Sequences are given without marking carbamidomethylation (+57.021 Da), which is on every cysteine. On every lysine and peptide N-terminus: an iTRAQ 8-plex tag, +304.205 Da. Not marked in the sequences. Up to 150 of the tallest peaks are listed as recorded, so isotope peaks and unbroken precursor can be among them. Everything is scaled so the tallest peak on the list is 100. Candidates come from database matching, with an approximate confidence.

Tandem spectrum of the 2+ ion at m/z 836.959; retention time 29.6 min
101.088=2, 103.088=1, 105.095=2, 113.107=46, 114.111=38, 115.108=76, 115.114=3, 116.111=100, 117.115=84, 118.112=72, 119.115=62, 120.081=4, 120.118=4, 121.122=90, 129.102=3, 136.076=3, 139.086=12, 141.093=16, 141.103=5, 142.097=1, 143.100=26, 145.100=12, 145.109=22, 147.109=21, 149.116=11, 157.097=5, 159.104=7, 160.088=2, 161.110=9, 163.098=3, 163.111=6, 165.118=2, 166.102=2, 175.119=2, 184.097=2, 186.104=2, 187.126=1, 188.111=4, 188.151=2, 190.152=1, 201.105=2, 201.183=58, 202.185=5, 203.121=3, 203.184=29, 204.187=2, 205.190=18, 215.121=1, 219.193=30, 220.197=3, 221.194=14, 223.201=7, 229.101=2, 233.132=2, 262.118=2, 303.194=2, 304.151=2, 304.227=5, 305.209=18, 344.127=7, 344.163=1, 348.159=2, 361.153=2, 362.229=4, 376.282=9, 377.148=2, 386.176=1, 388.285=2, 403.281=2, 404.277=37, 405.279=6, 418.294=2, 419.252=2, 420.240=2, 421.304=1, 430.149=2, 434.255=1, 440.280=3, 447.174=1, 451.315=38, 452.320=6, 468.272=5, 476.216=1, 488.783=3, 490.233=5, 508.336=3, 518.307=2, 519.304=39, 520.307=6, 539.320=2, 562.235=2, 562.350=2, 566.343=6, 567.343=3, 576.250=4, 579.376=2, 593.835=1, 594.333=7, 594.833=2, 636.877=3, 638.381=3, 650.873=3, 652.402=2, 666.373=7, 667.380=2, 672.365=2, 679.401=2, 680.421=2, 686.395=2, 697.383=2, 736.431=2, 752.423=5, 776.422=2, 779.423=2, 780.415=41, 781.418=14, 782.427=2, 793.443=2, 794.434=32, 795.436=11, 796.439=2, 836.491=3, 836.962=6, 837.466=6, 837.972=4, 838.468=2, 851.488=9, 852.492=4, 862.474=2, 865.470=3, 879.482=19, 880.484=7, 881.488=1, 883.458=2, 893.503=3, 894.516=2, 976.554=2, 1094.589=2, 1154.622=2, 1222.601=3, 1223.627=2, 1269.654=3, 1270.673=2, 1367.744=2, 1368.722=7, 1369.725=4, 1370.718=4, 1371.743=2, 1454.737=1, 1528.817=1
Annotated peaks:
m/z 113.107: reporter
m/z 114.111: reporter
m/z 115.108: reporter
m/z 115.114: reporter
m/z 116.111: reporter
m/z 117.115: reporter
m/z 118.112: reporter
m/z 119.115: reporter
m/z 120.118: reporter
m/z 121.122: reporter
m/z 305.209: cleaved tag
m/z 344.127: int. PMD
m/z 376.282: a1
m/z 404.277: b1
m/z 405.279: b1 isotope
m/z 451.315: y1
m/z 452.320: y1 isotope
m/z 519.304: b2
m/z 520.307: b2 isotope
m/z 566.343: y2
m/z 567.343: y2 isotope
m/z 638.381: a3
m/z 666.373: b3
m/z 667.380: b3 isotope
m/z 697.383: y3
m/z 752.423: a4
m/z 776.422: y4-H2O
m/z 780.415: b4
m/z 781.418: b4 isotope
m/z 782.427: b4 2nd isotope
m/z 794.434: y4
m/z 795.436: y4 isotope
m/z 796.439: y4 2nd isotope
m/z 836.962: prec 2+
m/z 837.466: prec 2+ isotope
m/z 837.972: prec 2+ 2nd isotope
m/z 838.468: prec 2+ 3rd isotope
m/z 851.488: a5
m/z 852.492: a5 isotope
m/z 879.482: b5
m/z 880.484: b5 isotope
m/z 881.488: b5 2nd isotope
m/z 893.503: y5
m/z 1154.622: y7
m/z 1222.601: b8
Top candidate: VDFNVPMDK (99%)
PTMs: only the fixed ones
Theoretical neutral mass: 1671.9116 Da
Explained intensity: 65%
Bond coverage: 8 of 8
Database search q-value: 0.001
Protein: Phosphoglycerate kinase (pgk, B0JT86)
Position in protein: 23-31
Stretches of unproven order: none

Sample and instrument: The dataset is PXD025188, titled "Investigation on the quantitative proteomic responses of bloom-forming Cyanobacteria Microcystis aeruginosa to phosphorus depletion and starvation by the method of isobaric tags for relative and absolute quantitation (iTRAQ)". Species: Microcystis aeruginosa. Sample conditions: strain: FACHB-905; material: cells; medium: BG-11 with varied phosphorus; time: 7 days; mixed conditions: phosphorus 5.4 mg/L (2 replicates), 0.054 mg/L (3 replicates), 0 mg/L (3 replicates); fraction: SCX fraction 7. The proteins had been digested by trypsin. Spectra were recorded on Q Exactive HF using HCD fragmentation.